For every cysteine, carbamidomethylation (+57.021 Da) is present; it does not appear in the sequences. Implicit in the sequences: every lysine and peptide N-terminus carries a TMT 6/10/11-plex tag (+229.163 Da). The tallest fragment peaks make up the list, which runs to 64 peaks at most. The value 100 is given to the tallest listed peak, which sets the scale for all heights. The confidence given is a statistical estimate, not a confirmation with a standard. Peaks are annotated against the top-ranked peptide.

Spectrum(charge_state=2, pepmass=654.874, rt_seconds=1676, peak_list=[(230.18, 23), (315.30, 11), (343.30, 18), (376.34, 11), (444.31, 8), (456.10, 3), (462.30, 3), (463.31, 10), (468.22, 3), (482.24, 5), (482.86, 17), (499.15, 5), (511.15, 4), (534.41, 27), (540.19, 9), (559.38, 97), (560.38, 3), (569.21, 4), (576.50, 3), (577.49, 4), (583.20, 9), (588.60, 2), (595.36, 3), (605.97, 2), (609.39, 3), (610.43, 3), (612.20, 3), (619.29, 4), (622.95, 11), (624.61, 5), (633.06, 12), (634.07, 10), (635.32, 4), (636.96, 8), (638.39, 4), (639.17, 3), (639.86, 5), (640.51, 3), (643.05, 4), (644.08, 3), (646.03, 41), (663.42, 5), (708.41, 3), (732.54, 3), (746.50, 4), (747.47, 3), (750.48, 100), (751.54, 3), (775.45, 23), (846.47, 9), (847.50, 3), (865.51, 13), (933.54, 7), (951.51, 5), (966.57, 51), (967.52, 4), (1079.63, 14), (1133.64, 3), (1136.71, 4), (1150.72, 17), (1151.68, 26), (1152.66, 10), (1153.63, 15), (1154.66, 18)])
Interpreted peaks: y1 at 376.34; y2 at 463.31; y3 at 534.41; y4 at 663.42; y5 at 750.48; y6 at 865.51; y7 at 966.57; b1 at 343.30; b2 at 444.31; b3 at 559.38; b5 at 775.45; b6 at 846.47; b7 at 933.54; y5-H2O at 732.54; a1 at 315.30; p-H2O^2 at 646.03; b3 M+1 at 560.38; y5 M+1 at 751.54; y7 M+1 at 967.52
Possible sequences:
#1 ITDSEASK	very strong
Mods: only the fixed ones
Molecular formula: C50[13C]8H99N11[15N]2O20
Calculated monoisotopic mass: 1307.7338 Da
Protein: SAFB-like transcription modulator (SLTM, Q9NWH9)
Organism: Homo sapiens
Neutral mass: 1307.733 Da
Order not fixed by the main ion series: none

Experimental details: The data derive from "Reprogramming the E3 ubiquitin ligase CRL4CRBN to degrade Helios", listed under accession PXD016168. Sample: Homo sapiens. Experimental condition: run type: fraction series; strain: Jurkat; material: cells; health: T-cell acute lymphoblastic leukemia cell line; time: 4 hours; tmt channels: vehicle (DMSO) x3, ALV1 1 µM, ALV2 1 µM; fraction: 15. Peptides were generated by digestion with trypsin. Instrument: Orbitrap Fusion Lumos; fragmentation: CID. Expect fragment mass errors of up to 0.5 m/z.